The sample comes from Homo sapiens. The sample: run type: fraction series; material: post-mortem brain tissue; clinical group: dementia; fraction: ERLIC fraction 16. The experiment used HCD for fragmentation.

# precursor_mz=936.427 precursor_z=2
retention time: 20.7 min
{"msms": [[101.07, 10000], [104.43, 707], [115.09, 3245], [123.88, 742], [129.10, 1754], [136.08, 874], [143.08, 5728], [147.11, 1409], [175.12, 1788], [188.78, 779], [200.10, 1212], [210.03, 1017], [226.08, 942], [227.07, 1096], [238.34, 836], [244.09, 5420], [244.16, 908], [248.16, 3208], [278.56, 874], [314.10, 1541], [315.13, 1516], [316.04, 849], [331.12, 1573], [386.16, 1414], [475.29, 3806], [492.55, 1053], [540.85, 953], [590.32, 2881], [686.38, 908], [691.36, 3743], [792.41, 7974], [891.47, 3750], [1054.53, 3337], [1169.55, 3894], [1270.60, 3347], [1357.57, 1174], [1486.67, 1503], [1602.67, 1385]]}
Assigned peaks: y1 +K (147.11), y2 +T (248.16), y4 +NL (475.29), y5 +D (590.32), y6 +T (691.36), y7 +T (792.41), y8 +V (891.47), y9 +Y (1054.53), y10 +D (1169.55), y11 +T (1270.60), y13 +SE (1486.67), b2 +AA (143.08), b4 +QD (386.16), y1-H2O (129.10), a2 (115.09), AQ internal (200.10), QD internal (244.09), AQD internal (315.13), QDS internal (331.12), immonium Q (101.07), immonium Y (136.08)
Rank 1: AAQDSETDYVTTDNLTK (prob. 99%)
Intensity explained: 80%; Bonds covered: 12 of 16; Source protein: Reticulon-4 (RTN4, Q9NQC3); Location: 521-537; Protein's organism: Homo sapiens; Neutral mass: 1870.839 Da; Residues whose order the peaks leave open: Q3-D4, S5-E6, N14-L15